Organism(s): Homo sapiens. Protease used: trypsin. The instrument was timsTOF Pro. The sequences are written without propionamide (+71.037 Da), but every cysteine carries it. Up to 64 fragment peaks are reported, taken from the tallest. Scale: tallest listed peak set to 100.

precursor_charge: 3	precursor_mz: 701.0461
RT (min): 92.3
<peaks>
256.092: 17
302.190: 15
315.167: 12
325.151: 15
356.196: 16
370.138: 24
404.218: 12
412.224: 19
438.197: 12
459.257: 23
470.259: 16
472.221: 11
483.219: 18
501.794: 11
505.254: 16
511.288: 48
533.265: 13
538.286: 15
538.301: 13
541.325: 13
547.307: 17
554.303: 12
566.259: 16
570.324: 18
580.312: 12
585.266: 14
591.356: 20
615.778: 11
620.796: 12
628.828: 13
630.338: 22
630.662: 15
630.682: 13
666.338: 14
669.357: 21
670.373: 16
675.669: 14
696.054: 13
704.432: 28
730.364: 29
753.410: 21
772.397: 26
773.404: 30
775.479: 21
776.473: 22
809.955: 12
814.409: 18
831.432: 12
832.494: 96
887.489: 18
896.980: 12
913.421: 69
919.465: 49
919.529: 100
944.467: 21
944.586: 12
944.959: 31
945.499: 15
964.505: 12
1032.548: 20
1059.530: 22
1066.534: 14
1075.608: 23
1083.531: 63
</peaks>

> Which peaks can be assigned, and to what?
b(3) (315.167), b(4) (412.224), b(10)-17^2 (505.254), b(5) (511.288), b(11)-18^2 (533.265), b(6)-18 (580.312), y(5) (591.356), b(7) (669.357), y(6) (704.432), y(7) (775.479), y(8) (832.494), b(9) (913.421), y(9) (919.529), y(11) (1075.608), b(11) (1083.531)

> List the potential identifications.
1) KGEPVSAEDLGVSGALTVLMK: secure

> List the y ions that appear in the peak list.
y5, y6, y7, y8, y9 and y11.

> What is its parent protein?
C-1-tetrahydrofolate synthase, cytoplasmic (MTHFD1, P11586), residues 596 to 616.

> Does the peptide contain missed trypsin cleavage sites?
n = 1; after K1.